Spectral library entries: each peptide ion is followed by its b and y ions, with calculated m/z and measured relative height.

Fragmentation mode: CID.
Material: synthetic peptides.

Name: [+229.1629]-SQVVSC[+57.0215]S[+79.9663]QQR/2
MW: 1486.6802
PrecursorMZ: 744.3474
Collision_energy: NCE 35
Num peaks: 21
303.178 8 y2
317.202 13 b1
379.636 2 y5++
423.152 2 y6++
431.236 58 y3
445.261 22 b2
472.686 2 y7++
544.329 49 b3
586.250 2 y9++
598.234 8 y4
643.398 100 b4
730.430 33 b5
758.265 3 y5
845.297 49 y6
890.460 16 b6
944.366 24 y7
1043.434 12 y8
1057.459 4 b7
1171.493 2 y9
1185.517 2 b8
1313.576 12 b9

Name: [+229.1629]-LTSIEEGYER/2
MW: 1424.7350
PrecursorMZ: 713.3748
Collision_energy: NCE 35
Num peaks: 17
304.162 4 y2
343.254 33 b1
444.302 18 b2
467.225 3 y3
524.246 100 y4
531.334 26 b3
644.418 31 b4
653.289 71 y5
773.461 92 b5
782.332 18 y6
895.416 15 y7
902.503 83 b6
959.525 42 b7
982.448 33 y8
1083.495 78 y9
1122.588 24 b8
1251.631 40 b9

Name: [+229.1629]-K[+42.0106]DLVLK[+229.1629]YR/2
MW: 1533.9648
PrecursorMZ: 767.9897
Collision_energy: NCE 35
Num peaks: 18
338.182 4 y2
400.276 24 b1
404.766 1 y4++
510.842 43 y6++
515.303 100 b2
568.355 10 y7++
599.402 22 b6++
628.387 19 b3
680.934 30 b7++
695.440 17 y3
727.455 29 b4
808.524 24 y4
840.539 12 b5
907.593 21 y5
1020.677 92 y6
1135.704 37 y7
1197.797 8 b6
1360.860 19 b7

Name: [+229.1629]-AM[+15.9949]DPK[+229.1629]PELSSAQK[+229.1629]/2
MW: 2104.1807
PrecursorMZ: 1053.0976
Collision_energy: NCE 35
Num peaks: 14
376.276 2 y1
504.334 1 y2
563.270 13 b3
575.371 1 y3
662.403 2 y4
749.435 3 y5
771.966 100 y10++
829.480 1 y11++
862.520 4 y6
902.998 1 y12++
1017.580 4 b5
1088.615 18 y8
1243.676 1 b7
1542.926 35 y10

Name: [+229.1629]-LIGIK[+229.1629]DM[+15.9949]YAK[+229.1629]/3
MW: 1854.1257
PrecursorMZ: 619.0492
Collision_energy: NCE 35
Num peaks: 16
343.254 10 b1
376.276 8 y1
447.313 5 y2
456.338 7 b2
492.355 9 b5++
513.360 4 b3
549.868 100 b6++
610.376 7 y3
626.444 2 b4
671.894 2 y7++
700.405 13 y8++
704.917 4 b8++
740.436 6 b9++
756.947 13 y9++
757.412 28 y4
872.439 3 y5

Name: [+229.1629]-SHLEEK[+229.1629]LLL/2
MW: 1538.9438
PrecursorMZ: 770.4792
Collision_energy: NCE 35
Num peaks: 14
317.202 4 b1
454.261 7 b2
567.345 7 b3
591.848 35 b6++
612.382 5 y8++
648.390 73 b7++
696.388 13 b4
704.932 100 b8++
715.528 14 y4
825.430 10 b5
844.570 11 y5
973.613 14 y6
1086.697 11 y7
1223.756 7 y8

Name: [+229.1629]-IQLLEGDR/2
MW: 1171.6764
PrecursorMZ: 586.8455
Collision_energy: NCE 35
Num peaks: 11
175.119 21 y1
343.254 22 b1
347.167 42 y3
471.313 42 b2
476.210 5 y4
697.481 45 b4
702.378 14 y6
826.524 97 b5
830.437 35 y7
883.545 9 b6
998.572 100 b7